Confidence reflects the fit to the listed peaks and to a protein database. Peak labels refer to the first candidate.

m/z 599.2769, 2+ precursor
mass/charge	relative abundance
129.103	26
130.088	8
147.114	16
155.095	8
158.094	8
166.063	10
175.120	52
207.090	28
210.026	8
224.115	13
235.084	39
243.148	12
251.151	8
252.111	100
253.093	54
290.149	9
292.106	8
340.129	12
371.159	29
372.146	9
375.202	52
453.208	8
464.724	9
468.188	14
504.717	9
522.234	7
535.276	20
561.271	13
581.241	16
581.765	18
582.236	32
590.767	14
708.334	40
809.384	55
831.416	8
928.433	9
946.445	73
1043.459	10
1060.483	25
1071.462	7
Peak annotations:
m/z 175.120: y_1
m/z 375.202: y_3
m/z 561.271: y_5
m/z 809.384: y_7
m/z 946.445: y_8
m/z 1060.483: y_9
m/z 252.111: b_2
m/z 158.094: y_1-NH3
m/z 928.433: y_8-H2O
m/z 464.724: y_8-H2O²⁺
m/z 1043.459: y_9-NH3
m/z 522.234: y_9-NH3²⁺
m/z 235.084: b_2-NH3
m/z 371.159: b_3-H2O
m/z 372.146: b_3-NH3
m/z 224.115: a_2
m/z 590.767: prec-NH3²⁺
Putative IDs:
1. HNHTFADAER [0.99]
Modified residues: none; Elemental formula: C50H72N18O17; Precursor mass error: +5.8 ppm; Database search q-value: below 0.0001; Precursor neutral mass: 1196.539 Da; Order not fixed by the main ion series: T4-F5, A6-D7, A8-E9

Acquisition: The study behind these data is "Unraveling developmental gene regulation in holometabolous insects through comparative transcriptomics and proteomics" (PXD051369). Source organism: Bombyx mori. Sample conditions: material: whole animal; time: egg, freshly laid (white); stage: egg. Proteolysis was carried out with trypsin. Instrument = Orbitrap Exploris 480; fragmentation = HCD.